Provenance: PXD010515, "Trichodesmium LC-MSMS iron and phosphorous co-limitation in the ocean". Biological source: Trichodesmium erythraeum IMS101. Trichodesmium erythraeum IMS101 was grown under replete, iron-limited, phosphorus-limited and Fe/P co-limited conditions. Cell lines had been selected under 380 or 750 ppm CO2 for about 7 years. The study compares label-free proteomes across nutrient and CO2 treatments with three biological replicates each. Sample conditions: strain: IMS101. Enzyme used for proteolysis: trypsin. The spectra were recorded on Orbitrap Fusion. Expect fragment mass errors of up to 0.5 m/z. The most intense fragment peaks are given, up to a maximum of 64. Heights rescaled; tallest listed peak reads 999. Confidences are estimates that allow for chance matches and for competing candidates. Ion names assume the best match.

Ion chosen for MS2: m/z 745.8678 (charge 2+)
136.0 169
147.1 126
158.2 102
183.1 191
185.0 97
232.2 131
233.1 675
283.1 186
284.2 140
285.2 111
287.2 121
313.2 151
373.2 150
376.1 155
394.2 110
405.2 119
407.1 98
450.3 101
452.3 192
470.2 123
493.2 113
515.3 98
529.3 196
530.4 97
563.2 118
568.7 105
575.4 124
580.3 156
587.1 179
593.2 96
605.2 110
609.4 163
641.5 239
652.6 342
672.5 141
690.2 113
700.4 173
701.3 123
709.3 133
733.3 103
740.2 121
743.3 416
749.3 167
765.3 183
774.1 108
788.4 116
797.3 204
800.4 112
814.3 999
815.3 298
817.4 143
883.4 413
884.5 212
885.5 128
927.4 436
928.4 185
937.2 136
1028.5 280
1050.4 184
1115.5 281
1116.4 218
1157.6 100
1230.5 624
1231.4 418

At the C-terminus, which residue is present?
Residue: arginine (R).

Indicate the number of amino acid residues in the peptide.
The peptide is 13 residues long.

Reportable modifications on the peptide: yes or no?
None to report.

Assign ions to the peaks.
imm Y (136.0), y2 (232.2), a2 (233.1), b3 (376.1), y4 (452.3), y5-NH3 (563.2), y5 (580.3), y12^2 (672.5), y6 (743.3), y7 (814.3), y7 M+1 (815.3), a8 (883.4), y8 (927.4), y8 M+1 (928.4), y9 (1028.5), y10 (1115.5), y10 M+1 (1116.4), y11 (1230.5), y11 M+1 (1231.4)

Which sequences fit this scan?
1. FIDSTIAYQGYGR [0.99]

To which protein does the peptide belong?
Thymidylate kinase (tmk, Q115I0), residues 112 to 124.

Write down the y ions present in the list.
y2, y4, y5, y6, y7, y8, y9, y10, y11 and y12.